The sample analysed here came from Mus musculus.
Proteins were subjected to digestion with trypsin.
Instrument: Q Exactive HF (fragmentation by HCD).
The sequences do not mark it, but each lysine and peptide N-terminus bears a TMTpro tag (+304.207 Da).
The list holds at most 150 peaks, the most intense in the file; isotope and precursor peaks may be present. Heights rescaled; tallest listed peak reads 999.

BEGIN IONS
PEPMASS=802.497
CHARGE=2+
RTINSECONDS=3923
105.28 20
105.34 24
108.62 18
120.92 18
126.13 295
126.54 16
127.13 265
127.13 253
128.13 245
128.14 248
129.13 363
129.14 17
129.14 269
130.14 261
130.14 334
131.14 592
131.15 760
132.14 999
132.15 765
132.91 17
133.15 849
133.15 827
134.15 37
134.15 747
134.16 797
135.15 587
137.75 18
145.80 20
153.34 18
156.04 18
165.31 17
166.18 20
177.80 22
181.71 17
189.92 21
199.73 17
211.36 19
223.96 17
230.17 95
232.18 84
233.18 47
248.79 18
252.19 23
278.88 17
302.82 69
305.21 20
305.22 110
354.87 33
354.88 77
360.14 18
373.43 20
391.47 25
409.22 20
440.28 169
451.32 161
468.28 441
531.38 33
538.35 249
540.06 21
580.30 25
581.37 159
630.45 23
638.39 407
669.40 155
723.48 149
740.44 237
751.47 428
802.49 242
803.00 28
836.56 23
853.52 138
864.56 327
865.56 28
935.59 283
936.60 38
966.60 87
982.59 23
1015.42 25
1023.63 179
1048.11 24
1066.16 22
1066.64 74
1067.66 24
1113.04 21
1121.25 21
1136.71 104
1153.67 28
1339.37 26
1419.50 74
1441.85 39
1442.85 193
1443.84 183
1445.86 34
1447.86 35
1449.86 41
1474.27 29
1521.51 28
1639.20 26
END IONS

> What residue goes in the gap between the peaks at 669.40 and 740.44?
Gap: 71.04 | Match: alanine (A) | Residue mass: 71.04

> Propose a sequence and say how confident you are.
YLGLLAMSK (almost certain)

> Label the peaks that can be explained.
451.32 [y1] | 538.35 [y2] | 669.40 [y3] | 740.44 [y4] | 853.52 [y5] | 966.60 [y6] | 1023.63 [y7] | 1136.71 [y8] | 468.28 [b1] | 581.37 [b2] | 638.39 [b3] | 751.47 [b4] | 864.56 [b5] | 935.59 [b6] | 1066.64 [b7] | 1153.67 [b8] | 440.28 [a1] | 723.48 [a4] | 836.56 [a5] | 802.49 [precursor²⁺] | 305.22 [cleaved tag] | 126.13 [reporter ion] | 127.13 [reporter ion] | 127.13 [reporter ion] | 128.13 [reporter ion] | 128.14 [reporter ion] | 129.13 [reporter ion] | 129.14 [reporter ion] | 129.14 [reporter ion] | 130.14 [reporter ion] | 130.14 [reporter ion] | 131.14 [reporter ion] | 131.15 [reporter ion] | 132.14 [reporter ion] | 132.15 [reporter ion] | 133.15 [reporter ion] | 133.15 [reporter ion] | 134.15 [reporter ion] | 134.15 [reporter ion] | 134.16 [reporter ion] | 135.15 [reporter ion] | 803.00 [precursor²⁺+i] | 865.56 [b5+i] | 936.60 [b6+i]

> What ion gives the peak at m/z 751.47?
The signal at m/z 751.47 corresponds to b4, namely the first 4 residues (YLGL), charge 1+.